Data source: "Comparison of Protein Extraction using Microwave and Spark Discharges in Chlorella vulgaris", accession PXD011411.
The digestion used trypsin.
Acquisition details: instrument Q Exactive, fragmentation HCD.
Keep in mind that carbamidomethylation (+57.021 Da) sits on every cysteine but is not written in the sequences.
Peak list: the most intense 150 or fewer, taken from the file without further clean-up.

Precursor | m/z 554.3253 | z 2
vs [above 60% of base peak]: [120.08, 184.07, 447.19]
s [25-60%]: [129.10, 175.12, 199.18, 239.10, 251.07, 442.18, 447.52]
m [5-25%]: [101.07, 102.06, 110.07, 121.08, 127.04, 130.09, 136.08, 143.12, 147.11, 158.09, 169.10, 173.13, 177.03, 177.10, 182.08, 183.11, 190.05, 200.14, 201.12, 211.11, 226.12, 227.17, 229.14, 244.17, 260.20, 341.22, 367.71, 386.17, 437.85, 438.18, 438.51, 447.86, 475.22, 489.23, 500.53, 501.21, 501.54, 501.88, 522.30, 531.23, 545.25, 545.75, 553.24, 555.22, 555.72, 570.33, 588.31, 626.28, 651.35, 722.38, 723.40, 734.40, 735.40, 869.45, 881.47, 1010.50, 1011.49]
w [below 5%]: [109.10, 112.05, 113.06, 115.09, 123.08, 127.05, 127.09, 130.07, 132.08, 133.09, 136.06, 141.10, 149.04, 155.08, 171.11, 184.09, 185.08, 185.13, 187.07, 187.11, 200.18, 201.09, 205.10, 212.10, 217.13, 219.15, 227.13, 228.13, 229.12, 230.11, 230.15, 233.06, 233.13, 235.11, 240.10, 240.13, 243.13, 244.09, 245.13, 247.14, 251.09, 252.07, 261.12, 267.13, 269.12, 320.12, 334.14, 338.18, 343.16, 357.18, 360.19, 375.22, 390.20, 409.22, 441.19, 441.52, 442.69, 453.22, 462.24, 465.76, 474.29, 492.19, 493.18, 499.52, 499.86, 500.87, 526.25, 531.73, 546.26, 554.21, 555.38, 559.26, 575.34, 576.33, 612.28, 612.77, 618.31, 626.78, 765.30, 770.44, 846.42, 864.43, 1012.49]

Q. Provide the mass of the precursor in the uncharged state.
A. 1106.636 Da, which is the difference m/z − 1.00728 multiplied by 2.

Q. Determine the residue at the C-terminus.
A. K, that is, lysine.

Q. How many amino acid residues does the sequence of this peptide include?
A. The peptide is 9 residues long.

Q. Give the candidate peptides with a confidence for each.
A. LIFPYVDLK (confident)

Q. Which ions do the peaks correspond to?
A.
immonium F 120.08
immonium F 13C 121.08
y(1)-H2O 129.10
y(1)-NH3 130.09
immonium Y 136.08
y(1) 147.11
a(2) 199.18
a(2) 13C 200.18
b(2) 227.17
y(2) 260.20
y(6)^2 367.71
y(3) 375.22
y(4) 474.29
y(6) 734.40
y(6) 13C 735.40
y(7)-NH3 864.43
y(7) 881.47

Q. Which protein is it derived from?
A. Isocitrate dehydrogenase [NADP] (D9Q98_003593, A0A9D4YYY1), residues 69 to 77.

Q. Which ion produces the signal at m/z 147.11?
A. Assignment for m/z 147.11: y(1), i.e. the last residue (K), charge 1+.

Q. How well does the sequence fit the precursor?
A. The mass error is -1.4 ppm, as the calculated m/z is 554.3261.

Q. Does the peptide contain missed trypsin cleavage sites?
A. Count: 0.